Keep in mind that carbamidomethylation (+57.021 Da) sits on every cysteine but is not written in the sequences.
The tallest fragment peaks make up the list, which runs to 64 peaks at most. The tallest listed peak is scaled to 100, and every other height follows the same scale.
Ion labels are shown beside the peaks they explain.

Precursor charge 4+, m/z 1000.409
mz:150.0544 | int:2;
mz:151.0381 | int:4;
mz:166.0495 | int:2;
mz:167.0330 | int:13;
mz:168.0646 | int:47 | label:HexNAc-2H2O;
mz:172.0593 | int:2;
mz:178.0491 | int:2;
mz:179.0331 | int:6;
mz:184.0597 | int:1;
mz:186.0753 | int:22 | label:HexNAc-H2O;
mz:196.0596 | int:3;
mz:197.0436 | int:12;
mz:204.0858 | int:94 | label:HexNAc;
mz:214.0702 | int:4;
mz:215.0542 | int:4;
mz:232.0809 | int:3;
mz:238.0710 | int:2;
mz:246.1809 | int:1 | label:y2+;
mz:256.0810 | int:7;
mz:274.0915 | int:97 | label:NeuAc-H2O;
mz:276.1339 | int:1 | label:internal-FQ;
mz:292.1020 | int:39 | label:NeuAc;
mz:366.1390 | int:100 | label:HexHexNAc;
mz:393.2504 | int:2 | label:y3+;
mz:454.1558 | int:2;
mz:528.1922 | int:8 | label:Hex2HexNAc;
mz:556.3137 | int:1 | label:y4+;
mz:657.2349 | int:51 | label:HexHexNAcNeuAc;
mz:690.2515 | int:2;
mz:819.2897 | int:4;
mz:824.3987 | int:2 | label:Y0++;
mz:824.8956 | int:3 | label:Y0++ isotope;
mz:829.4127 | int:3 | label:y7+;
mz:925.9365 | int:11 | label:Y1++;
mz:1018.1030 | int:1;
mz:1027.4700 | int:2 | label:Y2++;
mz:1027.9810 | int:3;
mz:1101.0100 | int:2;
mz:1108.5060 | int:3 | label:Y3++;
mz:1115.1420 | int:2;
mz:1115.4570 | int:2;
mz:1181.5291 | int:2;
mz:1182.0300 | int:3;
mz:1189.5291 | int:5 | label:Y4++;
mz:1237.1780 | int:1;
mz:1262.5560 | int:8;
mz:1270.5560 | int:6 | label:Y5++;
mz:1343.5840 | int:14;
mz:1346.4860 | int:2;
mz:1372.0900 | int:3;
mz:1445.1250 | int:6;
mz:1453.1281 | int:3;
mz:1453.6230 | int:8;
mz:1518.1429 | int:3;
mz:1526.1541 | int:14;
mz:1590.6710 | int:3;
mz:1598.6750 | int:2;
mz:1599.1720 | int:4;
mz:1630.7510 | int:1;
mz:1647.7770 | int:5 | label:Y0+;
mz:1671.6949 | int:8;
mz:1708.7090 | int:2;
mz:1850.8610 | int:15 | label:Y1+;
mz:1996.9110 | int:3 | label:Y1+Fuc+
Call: LAFQNMN(HexNAc4Hex5Fuc1NeuAc2)GSEYFVK - good, 90%
Mods: an N-glycan of composition HexNAc4Hex5Fuc1NeuAc2 on N7
Molecular formula: C165H256N24O87S
Calculated monoisotopic mass: 3997.6066 Da
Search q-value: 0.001
From protein: Mesothelin (MSLN, Q13421)
Protein's organism: Homo sapiens

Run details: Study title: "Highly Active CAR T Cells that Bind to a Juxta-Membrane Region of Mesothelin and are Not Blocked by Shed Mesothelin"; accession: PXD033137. The analysed material came from Homo sapiens. Recorded for this sample: material: ascites; extract: anti-MSLN affinity-purified shed MSLN, trypsin digest; fraction: fraction 4. The protein sample was treated with trypsin for digestion. Acquisition was done on Orbitrap Fusion.